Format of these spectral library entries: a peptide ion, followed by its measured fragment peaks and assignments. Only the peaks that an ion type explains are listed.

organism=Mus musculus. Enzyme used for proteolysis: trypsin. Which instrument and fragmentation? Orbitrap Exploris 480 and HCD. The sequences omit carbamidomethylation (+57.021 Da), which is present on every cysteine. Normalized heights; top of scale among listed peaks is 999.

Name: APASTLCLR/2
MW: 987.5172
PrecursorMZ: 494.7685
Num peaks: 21
131.081 310 internal AS-CO
141.102 578 a2
159.076 194 internal AS
169.097 541 b2
175.119 232 y1
187.144 644 internal TL-CO
197.129 103 internal TL-H2O
215.139 264 internal TL
240.135 127 b3
256.130 75 internal PAS
448.230 117 y3
450.244 120 y8-H2O^2
459.249 673 y8^2
485.760 110 precursor-H2O^2
561.318 155 y4
645.332 628 y5-NH3
662.367 221 y5
749.397 854 y6
803.417 101 y7-NH3
820.433 999 y7
917.485 123 y8
Estimated confidence: 0.99